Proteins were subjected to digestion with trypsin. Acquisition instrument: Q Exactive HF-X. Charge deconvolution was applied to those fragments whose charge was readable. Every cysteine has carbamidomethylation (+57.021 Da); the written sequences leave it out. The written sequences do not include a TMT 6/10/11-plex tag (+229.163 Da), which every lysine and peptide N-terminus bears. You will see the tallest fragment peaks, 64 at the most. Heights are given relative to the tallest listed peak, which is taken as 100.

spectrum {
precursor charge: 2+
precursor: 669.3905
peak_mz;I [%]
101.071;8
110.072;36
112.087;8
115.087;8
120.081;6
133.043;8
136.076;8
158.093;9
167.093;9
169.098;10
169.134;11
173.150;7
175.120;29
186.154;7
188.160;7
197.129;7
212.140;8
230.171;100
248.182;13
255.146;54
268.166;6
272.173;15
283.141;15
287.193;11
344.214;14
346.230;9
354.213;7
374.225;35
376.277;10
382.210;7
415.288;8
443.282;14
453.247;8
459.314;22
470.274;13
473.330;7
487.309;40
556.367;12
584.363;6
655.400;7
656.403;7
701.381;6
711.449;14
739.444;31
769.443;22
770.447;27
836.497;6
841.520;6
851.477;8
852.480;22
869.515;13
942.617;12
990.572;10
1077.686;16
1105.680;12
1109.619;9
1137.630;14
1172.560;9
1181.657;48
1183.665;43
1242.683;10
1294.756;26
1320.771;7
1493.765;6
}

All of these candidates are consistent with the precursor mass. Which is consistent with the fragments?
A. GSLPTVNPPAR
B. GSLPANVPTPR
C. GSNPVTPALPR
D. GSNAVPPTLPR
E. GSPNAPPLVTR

Chosen: B (GSLPANVPTPR). b and y ion matches: 6 for A, 10 for B, 4 for C, 5 for D and 3 for E.

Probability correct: 99%
Ion assignments:
- intact tag, 230.171
- y2-NH3, 255.146
- b3, 487.309
- b2, 374.225
- y1, 175.120
- a3, 459.314
- b6, 769.443
- internal PAN, 283.141
- y2, 272.173
- y4, 470.274
- a4, 556.367
- b1, 287.193
- y1-NH3, 158.093
- a2, 346.230
- y8, 851.477
- imm. R-NH3, 112.087
- y4-NH3, 453.247
- internal PANV, 382.210
- b5, 655.400
- b4, 584.363